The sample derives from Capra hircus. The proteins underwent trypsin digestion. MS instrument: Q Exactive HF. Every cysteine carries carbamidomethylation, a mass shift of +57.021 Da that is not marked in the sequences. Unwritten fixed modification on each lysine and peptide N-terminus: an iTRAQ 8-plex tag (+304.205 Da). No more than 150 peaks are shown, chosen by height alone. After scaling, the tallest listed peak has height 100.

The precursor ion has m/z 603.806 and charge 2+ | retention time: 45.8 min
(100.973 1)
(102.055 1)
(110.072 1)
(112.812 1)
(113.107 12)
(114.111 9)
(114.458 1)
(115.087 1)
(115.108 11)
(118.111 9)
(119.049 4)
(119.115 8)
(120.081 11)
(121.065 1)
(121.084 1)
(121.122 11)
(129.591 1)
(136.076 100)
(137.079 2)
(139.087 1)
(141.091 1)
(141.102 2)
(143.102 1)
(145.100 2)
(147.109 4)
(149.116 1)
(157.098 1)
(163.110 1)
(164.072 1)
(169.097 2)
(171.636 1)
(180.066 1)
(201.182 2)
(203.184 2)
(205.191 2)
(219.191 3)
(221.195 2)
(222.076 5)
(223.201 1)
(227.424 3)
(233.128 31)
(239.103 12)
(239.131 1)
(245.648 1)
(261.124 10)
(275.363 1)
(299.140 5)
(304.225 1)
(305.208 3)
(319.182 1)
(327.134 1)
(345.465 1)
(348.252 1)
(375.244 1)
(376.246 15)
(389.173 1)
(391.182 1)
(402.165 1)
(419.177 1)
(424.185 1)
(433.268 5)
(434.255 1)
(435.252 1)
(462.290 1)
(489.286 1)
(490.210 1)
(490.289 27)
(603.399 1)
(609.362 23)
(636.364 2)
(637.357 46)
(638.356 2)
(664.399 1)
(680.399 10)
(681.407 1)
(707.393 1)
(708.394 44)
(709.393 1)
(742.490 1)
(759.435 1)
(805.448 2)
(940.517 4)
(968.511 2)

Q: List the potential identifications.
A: AGGFAPYYG
Probability: 0.99

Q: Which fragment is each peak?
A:
113.107  tag reporter
114.111  tag reporter
115.108  tag reporter
118.111  tag reporter
119.115  tag reporter
121.122  tag reporter
136.076  imm Y
137.079  imm Y isotope
141.102  int AP-CO
169.097  int AP
233.128  int PY-CO
239.103  y2
261.124  int PY
299.140  int YY-CO
305.208  tag ion
327.134  int YY
348.252  a1
376.246  b1
402.165  y3
424.185  int PYY
433.268  b2
462.290  a3
490.289  b3
609.362  a4
637.357  b4
638.356  b4 isotope
680.399  a5
681.407  a5 isotope
708.394  b5
709.393  b5 isotope
805.448  b6
940.517  a7
968.511  b7

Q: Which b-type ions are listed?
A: b1, b2, b3, b4, b5, b6 and b7.